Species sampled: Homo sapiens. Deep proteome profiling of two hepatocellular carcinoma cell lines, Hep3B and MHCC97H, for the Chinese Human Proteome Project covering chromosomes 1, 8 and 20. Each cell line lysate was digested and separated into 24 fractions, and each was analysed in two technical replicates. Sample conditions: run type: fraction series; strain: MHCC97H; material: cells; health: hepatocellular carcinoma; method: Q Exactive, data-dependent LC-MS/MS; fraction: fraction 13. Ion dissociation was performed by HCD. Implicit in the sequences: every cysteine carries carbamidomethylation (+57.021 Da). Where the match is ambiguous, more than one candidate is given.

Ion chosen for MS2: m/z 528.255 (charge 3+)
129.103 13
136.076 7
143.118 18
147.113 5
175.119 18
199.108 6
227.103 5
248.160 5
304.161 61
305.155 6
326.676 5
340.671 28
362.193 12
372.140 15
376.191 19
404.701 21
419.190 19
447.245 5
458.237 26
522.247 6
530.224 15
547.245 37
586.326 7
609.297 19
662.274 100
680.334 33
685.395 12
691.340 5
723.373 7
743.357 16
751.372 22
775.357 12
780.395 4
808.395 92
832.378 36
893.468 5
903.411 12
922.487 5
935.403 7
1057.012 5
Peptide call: PERPEAAGLDQDER
Estimated confidence: 99%
Other contenders: none
Monoisotopic mass: 1581.7383 Da
Explained intensity: 79%
Species: Homo sapiens
Measured neutral mass: 1581.743 Da
Fragment matches:
- y5, 662.27
- b8, 808.40
- y2, 304.16
- y4, 547.25
- y7, 832.38
- b6, 680.33
- b6 2+, 340.67
- b7, 751.37
- b8 2+, 404.70
- b5, 609.30
- y3, 419.19
- b7 2+, 376.19
- y1, 175.12
- y13 2+, 743.36
- y4-NH3, 530.22
- y6, 775.36
- y8, 903.41
- a7, 723.37
- b5 2+, 305.16
- precursor-H2O 3+, 522.25
- a2, 199.11
- b2, 227.10
- a8, 780.40